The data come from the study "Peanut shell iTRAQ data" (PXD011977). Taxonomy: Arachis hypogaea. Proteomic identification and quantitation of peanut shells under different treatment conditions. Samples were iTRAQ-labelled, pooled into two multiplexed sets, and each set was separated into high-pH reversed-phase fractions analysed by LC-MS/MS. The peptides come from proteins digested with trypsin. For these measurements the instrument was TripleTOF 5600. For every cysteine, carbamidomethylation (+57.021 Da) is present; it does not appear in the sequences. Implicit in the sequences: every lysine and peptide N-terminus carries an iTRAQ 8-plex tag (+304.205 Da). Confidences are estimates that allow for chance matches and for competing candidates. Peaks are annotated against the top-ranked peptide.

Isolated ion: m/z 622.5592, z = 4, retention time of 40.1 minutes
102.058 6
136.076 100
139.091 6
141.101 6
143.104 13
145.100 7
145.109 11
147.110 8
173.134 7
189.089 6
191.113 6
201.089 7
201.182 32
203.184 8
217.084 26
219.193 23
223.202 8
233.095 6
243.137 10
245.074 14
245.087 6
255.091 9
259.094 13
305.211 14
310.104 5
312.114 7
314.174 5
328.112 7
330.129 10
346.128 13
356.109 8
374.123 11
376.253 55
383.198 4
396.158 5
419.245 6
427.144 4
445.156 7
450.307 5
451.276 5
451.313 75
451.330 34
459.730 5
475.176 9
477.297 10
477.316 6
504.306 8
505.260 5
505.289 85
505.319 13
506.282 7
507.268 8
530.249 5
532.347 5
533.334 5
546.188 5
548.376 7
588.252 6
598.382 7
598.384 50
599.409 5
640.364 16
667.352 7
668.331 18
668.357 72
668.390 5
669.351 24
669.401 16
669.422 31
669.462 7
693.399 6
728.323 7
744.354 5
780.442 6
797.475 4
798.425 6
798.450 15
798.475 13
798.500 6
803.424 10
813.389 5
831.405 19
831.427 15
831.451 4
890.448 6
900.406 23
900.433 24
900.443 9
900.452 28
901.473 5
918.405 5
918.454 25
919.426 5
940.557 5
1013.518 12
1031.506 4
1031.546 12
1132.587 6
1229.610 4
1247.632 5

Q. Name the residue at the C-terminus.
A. K = lysine.

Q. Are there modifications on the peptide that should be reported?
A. No, none to report.

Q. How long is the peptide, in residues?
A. The peptide has 16 residues.

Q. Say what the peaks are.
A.
m/z 136.076: imm. Y
m/z 189.089: int TD-CO
m/z 201.089: int EA
m/z 217.084: int TD
m/z 259.094: int EE
m/z 314.174: int EAL
m/z 328.112: int TDE-H2O
m/z 330.129: int EEA
m/z 346.128: int TDE
m/z 356.109: int DEE-H2O
m/z 374.123: int DEE
m/z 376.253: b1
m/z 445.156: int DEEA
m/z 451.313: y1
m/z 477.297: a2
m/z 505.289: b2
m/z 598.384: y2
m/z 640.364: a3
m/z 668.357: b3
m/z 669.351: y9-H2O++
m/z 669.422: y3
m/z 780.442: y4-H2O
m/z 798.475: y4
m/z 803.424: a4
m/z 831.427: b4
m/z 900.443: b5-H2O
m/z 901.473: y13-H2O++
m/z 918.454: b5
m/z 1013.518: b6-H2O
m/z 1031.546: b6
m/z 1132.587: b7
m/z 1229.610: b8-H2O
m/z 1247.632: b8

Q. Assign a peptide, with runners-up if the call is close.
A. AEYYSITDEEALEAFK
Est. probability: 99%
Runners-up: nothing close

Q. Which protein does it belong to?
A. Tryptophan synthase (Ahy_B01g051495, A0A445ALZ9), residues 405 to 420; it is shared, with other genes numbering 1.

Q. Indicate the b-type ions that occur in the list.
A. b1, b2, b3, b4, b5, b6, b7 and b8.

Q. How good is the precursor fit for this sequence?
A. Referenced to the computed m/z of 622.5742, the error is -24.1 ppm.

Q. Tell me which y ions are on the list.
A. y1, y2, y3 and y4.